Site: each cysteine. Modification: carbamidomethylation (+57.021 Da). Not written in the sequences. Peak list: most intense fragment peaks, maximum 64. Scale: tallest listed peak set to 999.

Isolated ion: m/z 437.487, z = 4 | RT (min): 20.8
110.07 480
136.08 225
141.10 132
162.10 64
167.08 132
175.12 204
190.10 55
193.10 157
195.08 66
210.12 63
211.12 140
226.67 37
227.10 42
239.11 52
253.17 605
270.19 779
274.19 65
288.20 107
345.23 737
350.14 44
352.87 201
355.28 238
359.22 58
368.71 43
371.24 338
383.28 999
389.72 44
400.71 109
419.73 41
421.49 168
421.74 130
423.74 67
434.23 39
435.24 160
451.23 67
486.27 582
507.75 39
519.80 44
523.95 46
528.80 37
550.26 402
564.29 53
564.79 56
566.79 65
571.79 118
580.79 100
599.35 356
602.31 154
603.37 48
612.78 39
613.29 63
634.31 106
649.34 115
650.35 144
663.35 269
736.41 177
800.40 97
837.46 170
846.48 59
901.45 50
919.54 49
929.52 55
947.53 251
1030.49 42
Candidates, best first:
1. LRLPAS[-18.0106]PETHLDM[+15.9949]LR - fairly confident
Modified residues: dehydration on S6 and oxidation on M13
Calculated monoisotopic mass: 1745.9247 Da
Matched intensity: 72%
Cleavages seen: 11 of 14
Observed mass: 1745.919 Da
Residues the ladder does not order: L1-R2, A5-P7
Fragment matches:
110.07  imm. H
167.08  int(S[-18.0106]P)
175.12  y1
211.12  int(TH-CO)
227.10  int(PE)
239.11  int(TH)
253.17  b2-NH3
270.19  b2
288.20  y2
355.28  a3
359.22  b7^2
368.71  y6-CH4SO^2
371.24  y3-CH4SO
383.28  b3
400.71  y6^2
421.49  prec-CH4SO^4
421.74  prec-CH4SO^4 isotope
423.74  b8^2
435.24  y3
451.23  y7^2
486.27  y4-CH4SO
550.26  y4
599.35  y5-CH4SO
602.31  y11-CH4SO^2
634.31  y11^2
663.35  y5
736.41  y6-CH4SO
800.40  y6
837.46  y7-CH4SO
846.48  b8
901.45  y7
929.52  b9-H2O
947.53  b9
1030.49  y8

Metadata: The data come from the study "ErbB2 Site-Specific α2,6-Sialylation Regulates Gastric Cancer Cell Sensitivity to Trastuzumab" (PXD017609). The sample was taken from Homo sapiens. ErbB2 immunoprecipitation, SDS-PAGE, ~185 kDa band excised, reduced, alkylated, in-gel trypsin digestion; nanoLC C18 on Orbitrap Fusion Lumos, top-10 DDA with HexNAc oxonium ion (m/z 204.087) triggered stepped HCD and CID. Experimental condition: material: ErbB2 immunoprecipitate, gel band. The proteins had been digested by trypsin. The peptide ions were fragmented by HCD.